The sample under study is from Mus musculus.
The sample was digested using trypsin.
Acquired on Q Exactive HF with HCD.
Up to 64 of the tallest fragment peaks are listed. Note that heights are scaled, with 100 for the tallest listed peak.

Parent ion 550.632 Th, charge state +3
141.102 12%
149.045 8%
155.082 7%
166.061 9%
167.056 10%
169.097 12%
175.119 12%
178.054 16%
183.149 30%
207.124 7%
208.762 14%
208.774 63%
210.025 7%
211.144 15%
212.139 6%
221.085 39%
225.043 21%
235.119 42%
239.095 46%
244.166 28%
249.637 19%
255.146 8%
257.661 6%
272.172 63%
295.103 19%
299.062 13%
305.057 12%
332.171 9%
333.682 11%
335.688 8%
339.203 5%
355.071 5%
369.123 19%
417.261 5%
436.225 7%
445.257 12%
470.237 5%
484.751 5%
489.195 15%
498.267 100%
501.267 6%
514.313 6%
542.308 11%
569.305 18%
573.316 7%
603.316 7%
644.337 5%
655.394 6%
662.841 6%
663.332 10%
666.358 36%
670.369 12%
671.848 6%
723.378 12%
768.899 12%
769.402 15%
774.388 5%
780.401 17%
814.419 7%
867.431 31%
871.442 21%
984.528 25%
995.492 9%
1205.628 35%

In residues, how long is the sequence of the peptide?
The peptide has 16 residues.

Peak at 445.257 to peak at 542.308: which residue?
The spacing comes out at 97.051. That corresponds to proline (P), residue mass 97.053.

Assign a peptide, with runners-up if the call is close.
LPPHPIQSGGPAPEPR, probability 99%

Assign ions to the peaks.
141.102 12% int(PA-CO)
149.045 8% none
155.082 7% int(GP)
166.061 9% none
167.056 10% none
169.097 12% int(PA)
175.119 12% y1
178.054 16% none
183.149 30% a2
207.124 7% int(PH-CO)
208.762 14% none
208.774 63% none
210.025 7% none
211.144 15% b2
212.139 6% none
221.085 39% none
225.043 21% none
235.119 42% int(PH)
239.095 46% none
244.166 28% none
249.637 19% y4(2+)
255.146 8% y2-NH3
257.661 6% none
272.172 63% y2
295.103 19% none
299.062 13% none
305.057 12% none
332.171 9% int(PPH)
333.682 11% y6(2+)
335.688 8% none
339.203 5% int(PIQ)
355.071 5% none
369.123 19% none
417.261 5% a4
436.225 7% none
445.257 12% b4
470.237 5% none
484.751 5% none
489.195 15% none
498.267 100% y4
501.267 6% none
514.313 6% a5
542.308 11% b5
569.305 18% y5
573.316 7% int(PHPIQ)
603.316 7% y12(2+)
644.337 5% none
655.394 6% b6
662.841 6% y13-H2O(2+)
663.332 10% y13-NH3(2+)
666.358 36% y6
670.369 12% int(PPHPIQ)
671.848 6% y13(2+)
723.378 12% y7
768.899 12% y15(2+)
769.402 15% y15(2+)+i
774.388 5% none
780.401 17% y8
814.419 7% none
867.431 31% y9
871.442 21% none
984.528 25% b10
995.492 9% y10
1205.628 35% y12

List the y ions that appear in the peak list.
y1, y2, y4, y5, y6, y7, y8, y9, y10, y12, y13 and y15.

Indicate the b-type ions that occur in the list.
b2, b4, b5, b6 and b10.